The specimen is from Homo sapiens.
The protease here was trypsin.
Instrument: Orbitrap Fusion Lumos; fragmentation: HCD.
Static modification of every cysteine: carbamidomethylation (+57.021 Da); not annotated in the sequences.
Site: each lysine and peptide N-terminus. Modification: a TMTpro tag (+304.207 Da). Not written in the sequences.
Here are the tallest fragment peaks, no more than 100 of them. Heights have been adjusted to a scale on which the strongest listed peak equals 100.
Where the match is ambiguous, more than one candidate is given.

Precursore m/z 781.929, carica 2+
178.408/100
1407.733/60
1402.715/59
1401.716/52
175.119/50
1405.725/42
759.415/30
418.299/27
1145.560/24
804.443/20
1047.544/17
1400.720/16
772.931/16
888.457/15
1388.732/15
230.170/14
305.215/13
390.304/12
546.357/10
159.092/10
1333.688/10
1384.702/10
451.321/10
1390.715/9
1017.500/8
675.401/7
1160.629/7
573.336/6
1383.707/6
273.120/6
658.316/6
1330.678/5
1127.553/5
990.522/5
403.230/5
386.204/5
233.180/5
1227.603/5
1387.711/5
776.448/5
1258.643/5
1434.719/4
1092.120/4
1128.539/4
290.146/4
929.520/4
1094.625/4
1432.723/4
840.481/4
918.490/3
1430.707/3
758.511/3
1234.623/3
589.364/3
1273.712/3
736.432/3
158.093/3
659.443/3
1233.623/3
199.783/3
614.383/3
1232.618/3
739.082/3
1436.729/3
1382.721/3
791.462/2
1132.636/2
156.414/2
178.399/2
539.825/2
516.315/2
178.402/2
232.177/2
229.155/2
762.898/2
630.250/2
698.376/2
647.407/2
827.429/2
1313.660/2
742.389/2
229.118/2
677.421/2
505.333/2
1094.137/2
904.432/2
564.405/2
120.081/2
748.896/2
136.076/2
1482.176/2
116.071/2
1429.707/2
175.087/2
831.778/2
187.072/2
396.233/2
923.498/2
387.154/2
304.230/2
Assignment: IQEEWGLLDR (firm)
Elemental formula: C64[13C]7H112N16[15N]2O21
Monoisotopic mass: 1561.8425 Da
Share of listed intensity explained: 37%
Backbone bonds with an ion: 9 of 9
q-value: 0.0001
Source protein: Zinc finger protein 446 (ZNF446, Q9NWS9)
Residues: 208-217
Neutral mass: 1561.843 Da
Residues the ladder does not order: none
Assignments: y_1 at 175.119, y_2 at 290.146, y_3 at 403.230, y_4 at 516.315, y_5 at 573.336, y_6 at 759.415, y_7 at 888.457, y_8 at 1017.500, y_9 at 1145.560, b_1 at 418.299, b_2 at 546.357, b_3 at 675.401, b_4 at 804.443, b_5 at 990.522, b_6 at 1047.544, b_7 at 1160.629, b_8 at 1273.712, b_9 at 1388.732, y_1-NH3 at 158.093, y_2-NH3 at 273.120, y_3-NH3 at 386.204, y_6-NH3 at 742.389, y_9-H2O at 1127.553, y_9-NH3 at 1128.539, a_1 at 390.304, a_3 at 647.407, a_4 at 776.448, a_7 at 1132.636, int(QEE) at 387.154, immonium W at 159.092, intact tag at 305.215